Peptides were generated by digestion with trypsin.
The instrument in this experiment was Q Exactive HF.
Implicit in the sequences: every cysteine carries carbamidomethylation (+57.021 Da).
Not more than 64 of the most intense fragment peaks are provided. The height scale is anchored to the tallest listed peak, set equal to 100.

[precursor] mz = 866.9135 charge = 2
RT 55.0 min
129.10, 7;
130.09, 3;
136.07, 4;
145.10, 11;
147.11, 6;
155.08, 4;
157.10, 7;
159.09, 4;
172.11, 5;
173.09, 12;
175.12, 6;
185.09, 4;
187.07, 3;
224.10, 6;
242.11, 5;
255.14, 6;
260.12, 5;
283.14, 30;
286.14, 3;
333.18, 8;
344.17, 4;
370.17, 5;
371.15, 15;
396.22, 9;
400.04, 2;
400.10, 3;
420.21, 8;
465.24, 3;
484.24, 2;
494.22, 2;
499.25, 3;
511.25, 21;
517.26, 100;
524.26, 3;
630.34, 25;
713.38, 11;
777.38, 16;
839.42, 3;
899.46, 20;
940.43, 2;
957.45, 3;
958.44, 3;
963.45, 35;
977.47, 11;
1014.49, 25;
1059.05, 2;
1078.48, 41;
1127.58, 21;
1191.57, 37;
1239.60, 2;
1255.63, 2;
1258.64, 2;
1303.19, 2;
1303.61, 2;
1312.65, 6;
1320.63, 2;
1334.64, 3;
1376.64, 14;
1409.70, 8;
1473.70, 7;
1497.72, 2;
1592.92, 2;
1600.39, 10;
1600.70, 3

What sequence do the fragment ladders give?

The precursor at m/z 866.9135, charge 2+, has a neutral mass of 1731.812 Da.

In the y series, reading runs from the C-terminus and begins at water plus a proton (19.018):
y1 147.11: +128.09 = K
y? 333.18: +186.07 = a gap (could be W, or A + D, or E + G, in either order)
y? 420.21: +87.03 = S
y? 517.26: +97.05 = P
y? 630.34: +113.08 = L/I
y? 777.38: +147.04 = M(+15.99)
y? 963.45: +186.07 = W
y? 1078.48: +115.03 = D
y? 1191.57: +113.09 = L/I
y? 1376.64: +185.07 = a gap (could be A + N, or G + Q, in either order)
y? 1473.70: +97.06 = P
From the final y ion to the whole peptide (MH+): 259.12 = a gap (could be K + M, in either order)

b ladder, read from the N-terminal end, beginning with a proton (1.007):
b2 173.09: +172.08 = a gap (could be A + T, in either order)
b3 260.12: +87.03 = S

Putting the steps together: (172.08 Da)SP(185.07 Da)LDWM(ox)LPS(186.07 Da)K. This is not a full sequence. Leu and Ile weigh the same, so both are written L.

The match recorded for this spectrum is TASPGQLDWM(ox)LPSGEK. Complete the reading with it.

- TA: calculated 172.085, observed 172.08
- GQ: calculated 185.080, observed 185.07
- GE: calculated 186.064, observed 186.07
Its calculated mass is 1731.814 Da, and the precursor gives 1731.812.

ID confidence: 99%
Fragment matches: 147.11 [y1], 333.18 [y3], 420.21 [y4], 517.26 [y5], 630.34 [y6], 777.38 [y7], 963.45 [y8], 1078.48 [y9], 1191.57 [y10], 1376.64 [y12], 1473.70 [y13], 173.09 [b2], 260.12 [b3], 129.10 [y1-H2O], 130.09 [y1-NH3], 499.25 [y5-H2O], 713.38 [y7-CH4SO], 899.46 [y8-CH4SO], 1014.49 [y9-CH4SO], 1127.58 [y10-CH4SO], 1255.63 [y11-CH4SO], 1312.65 [y12-CH4SO], 1409.70 [y13-CH4SO], 155.08 [b2-H2O], 242.11 [b3-H2O], 145.10 [a2], 157.10 [SP-CO internal], 185.09 [SP internal], 187.07 [GE internal], 283.14 [PGQ internal], 370.17 [SPGQ internal], 371.15 [PSGE internal], 396.22 [PGQL internal], 511.25 [PGQLD internal], 159.09 [W immonium]